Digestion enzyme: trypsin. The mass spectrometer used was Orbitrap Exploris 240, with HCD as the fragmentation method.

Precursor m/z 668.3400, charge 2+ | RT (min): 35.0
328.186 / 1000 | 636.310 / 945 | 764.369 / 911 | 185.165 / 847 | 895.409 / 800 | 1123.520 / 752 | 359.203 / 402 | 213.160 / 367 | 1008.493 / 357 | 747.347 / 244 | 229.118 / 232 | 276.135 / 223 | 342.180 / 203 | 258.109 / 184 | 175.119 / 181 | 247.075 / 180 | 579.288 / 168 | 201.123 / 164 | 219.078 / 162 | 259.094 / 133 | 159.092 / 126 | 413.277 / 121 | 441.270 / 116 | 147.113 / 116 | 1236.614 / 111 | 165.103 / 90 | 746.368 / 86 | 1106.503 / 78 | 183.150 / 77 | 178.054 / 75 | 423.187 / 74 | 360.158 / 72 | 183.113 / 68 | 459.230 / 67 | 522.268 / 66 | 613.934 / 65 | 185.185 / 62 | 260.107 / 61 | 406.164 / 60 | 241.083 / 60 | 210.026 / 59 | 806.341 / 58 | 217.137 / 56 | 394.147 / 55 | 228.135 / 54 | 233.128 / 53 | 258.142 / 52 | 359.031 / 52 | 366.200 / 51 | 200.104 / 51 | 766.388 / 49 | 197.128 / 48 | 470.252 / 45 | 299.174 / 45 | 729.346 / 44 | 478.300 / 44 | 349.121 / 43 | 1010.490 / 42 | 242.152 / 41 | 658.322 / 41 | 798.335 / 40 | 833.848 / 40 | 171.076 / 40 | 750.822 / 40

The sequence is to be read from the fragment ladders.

Charge 2+ and m/z 668.3400 put the neutral mass of the precursor at 1334.665 Da.

Reading the y ions from the C-terminus, with water plus a proton (19.018) as the start:
y1 175.119: +156.101 = R
y3 359.203: +184.084 = a mass that would fit P + S
y4 522.268: +163.065 = Y
y5 579.288: +57.020 = G
y6 636.310: +57.022 = G
y7 764.369: +128.059 = Q
y8 895.409: +131.040 = M
y9 1008.493: +113.084 = L/I
y10 1123.520: +115.027 = D
y11 1236.614: +113.094 = L/I
Taking the last y ion from MH+ leaves 99.06 = V

b ladder, starting at 1.007 for a proton, read from the N-terminus:
b2 213.160: +212.153 = a mass that would fit L/I + V
b3 328.186: +115.026 = D
b4 441.270: +113.084 = L/I

That gives VLDLMQGGY{184.084}R; these steps do not settle the rest. Mass does not tell L from I, so L stands for either.

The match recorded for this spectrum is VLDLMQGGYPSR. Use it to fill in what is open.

184.084 = PS (calculated 184.085)
Peptide mass: 1334.665 Da (calculated).

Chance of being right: 99%
Ion assignments: y1 = 175.119 | a2 = 185.165 | int LD-CO = 201.123 | b2 = 213.160 | int LD = 229.118 | int MQ = 260.107 | b3 = 328.186 | y3-NH3 = 342.180 | y3 = 359.203 | int DLM = 360.158 | a4 = 413.277 | b4 = 441.270 | y4 = 522.268 | y5 = 579.288 | y6 = 636.310 | y7-NH3 = 747.347 | y7 = 764.369 | y8 = 895.409 | y9 = 1008.493 | y10-NH3 = 1106.503 | y10 = 1123.520 | y11 = 1236.614